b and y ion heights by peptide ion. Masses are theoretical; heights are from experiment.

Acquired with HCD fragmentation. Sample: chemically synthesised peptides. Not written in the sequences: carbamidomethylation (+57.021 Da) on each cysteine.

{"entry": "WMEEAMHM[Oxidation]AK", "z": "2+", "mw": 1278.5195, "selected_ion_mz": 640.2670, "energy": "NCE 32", "mass_to_charge": [147.113,318.127,365.185,417.186,447.170,481.707,502.244,547.227,633.285,704.322,833.364,962.407,1093.448], "rel_int": [26,44,27,13,16,17,42,25,20,46,45,100,44], "ann": ["y1","b2","y3","y7++","b3","y8++","y4","y9++","y5","y6","y7","y8","y9"]}

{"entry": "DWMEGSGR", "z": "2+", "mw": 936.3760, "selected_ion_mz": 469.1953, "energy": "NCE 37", "mass_to_charge": [175.119,232.140,302.114,319.172,376.194,505.237,636.277], "rel_int": [89,8,31,5,57,63,100], "ann": ["y1","y2","b2","y3","y4","y5","y6"]}

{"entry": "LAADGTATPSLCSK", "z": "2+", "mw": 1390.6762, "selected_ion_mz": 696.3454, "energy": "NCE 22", "mass_to_charge": [147.113,185.128,234.145,256.166,371.193,394.175,428.214,511.253,529.262,594.292,600.299,604.285,639.803,691.344,701.346,792.392,863.429,964.477,998.515,1021.498,1136.525,1158.546,1207.562,1245.578], "rel_int": [5,32,5,15,27,13,5,12,15,4,16,27,7,100,24,49,43,14,4,29,24,4,20,4], "ann": ["y1","b2","y2","b3","b4","y3","b5","y10++","b6","y5","b7","y12++","y13++","y6","b8","y7","y8","y9","b11","y10","y11","b12","y12","b13"]}

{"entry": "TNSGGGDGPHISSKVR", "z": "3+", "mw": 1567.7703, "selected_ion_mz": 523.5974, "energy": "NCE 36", "mass_to_charge": [175.119,216.098,274.187,303.130,402.282,413.748,462.275,489.314,490.785,548.299,576.346,576.810,605.320,633.831,677.347,689.430,734.369,826.489,923.542,980.564], "rel_int": [29,43,7,5,4,20,21,13,78,13,100,21,58,61,94,59,2,18,16,13], "ann": ["y1","b2","y2","b3","y3","y7++","y8++","y4","y9++","y10++","y5","y11++","y12++","y13++","y14++","y6","y15++","y7","y8","y9"]}

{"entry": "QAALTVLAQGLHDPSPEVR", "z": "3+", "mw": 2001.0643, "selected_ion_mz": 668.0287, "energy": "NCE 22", "mass_to_charge": [200.103,271.140,384.224,468.730,553.783,617.812,653.331,684.367,709.873,759.407,809.931,866.473,901.992,937.510], "rel_int": [11,4,2,2,7,7,31,11,49,52,100,24,42,8], "ann": ["b2","b3","b4","y8++","y10++","y11++","y12++","y6","y13++","y14++","y15++","y16++","y17++","y18++"]}

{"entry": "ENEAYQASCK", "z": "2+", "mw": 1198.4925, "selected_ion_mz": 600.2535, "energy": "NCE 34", "mass_to_charge": [147.113,244.093,307.143,373.135,394.175,465.213,593.271,756.334,827.372,956.414], "rel_int": [55,34,51,7,56,82,57,100,69,30], "ann": ["y1","b2","y2","b3","y3","y4","y5","y6","y7","y8"]}

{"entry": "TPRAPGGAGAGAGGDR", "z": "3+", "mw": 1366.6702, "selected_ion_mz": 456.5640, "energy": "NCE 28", "mass_to_charge": [175.119,199.108,238.117,302.146,330.657,347.167,354.693,383.204,404.189,418.722,447.233,475.226,482.752,507.242,532.247,603.284,637.342,660.306,708.379,765.400,836.437,893.459], "rel_int": [9,4,7,7,4,6,13,32,57,18,12,21,5,4,100,14,17,24,23,39,6,4], "ann": ["y1","b2","y5++","y7++","y8++","y3","b8++","b9++","y4","b10++","b11++","y5","b12++","y13++","y6","y7","b7","y8","b8","b9","b10","b11"]}